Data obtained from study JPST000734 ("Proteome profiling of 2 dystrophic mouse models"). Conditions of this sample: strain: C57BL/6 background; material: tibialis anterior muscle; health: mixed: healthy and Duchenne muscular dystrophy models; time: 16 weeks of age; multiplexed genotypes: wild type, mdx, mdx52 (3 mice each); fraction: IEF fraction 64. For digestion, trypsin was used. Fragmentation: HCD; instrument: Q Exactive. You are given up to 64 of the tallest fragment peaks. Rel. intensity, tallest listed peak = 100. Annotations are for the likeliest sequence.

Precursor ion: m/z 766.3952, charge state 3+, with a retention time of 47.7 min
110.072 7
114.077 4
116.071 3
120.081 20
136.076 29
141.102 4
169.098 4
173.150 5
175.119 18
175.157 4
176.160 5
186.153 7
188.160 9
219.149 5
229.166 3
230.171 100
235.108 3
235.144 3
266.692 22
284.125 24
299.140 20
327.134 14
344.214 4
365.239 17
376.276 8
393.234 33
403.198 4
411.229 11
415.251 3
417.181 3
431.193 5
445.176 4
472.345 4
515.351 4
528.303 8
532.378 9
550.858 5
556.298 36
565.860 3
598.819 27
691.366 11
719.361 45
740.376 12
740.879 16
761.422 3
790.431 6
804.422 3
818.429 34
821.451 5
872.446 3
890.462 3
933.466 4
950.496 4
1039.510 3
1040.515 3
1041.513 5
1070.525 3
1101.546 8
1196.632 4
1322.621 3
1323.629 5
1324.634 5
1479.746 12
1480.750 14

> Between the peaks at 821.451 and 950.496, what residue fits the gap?
Taking the difference yields 129.045, in agreement with glutamate (E), residue mass 129.043.

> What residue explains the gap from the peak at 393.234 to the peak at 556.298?
gap=163.064; residue=tyrosine (Y); residue mass=163.063

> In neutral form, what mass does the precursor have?
The calculation (m/z − 1.00728) × 3 returns 2296.164 Da.

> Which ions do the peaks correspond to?
y1: 175.119
y2: 532.378
y2^2+: 266.692
y4: 821.451
y4^2+: 411.229
y5: 950.496
y7: 1196.632
y7^2+: 598.819
y10: 1479.746
y10^2+: 740.376
b1: 393.234
b2: 556.298
b3: 719.361
b4: 818.429
b7: 1101.546
y2-NH3: 515.351
y4-NH3: 804.422
y5-NH3: 933.466
a1: 365.239
a2: 528.303
a3: 691.366
a4: 790.431
internal PA-CO: 141.102
internal PA: 169.098
internal PAD: 284.125
internal YY-CO: 299.140
internal YY: 327.134
internal PADF: 431.193
Imm-F: 120.081
Imm-Y: 136.076
intact tag: 230.171
y10^2+ isotope: 740.879
y10 isotope: 1480.750

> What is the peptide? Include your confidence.
[TMT6plex]-YYYVPADFVEC[Carbamidomethyl]EK[TMT6plex]R [99%]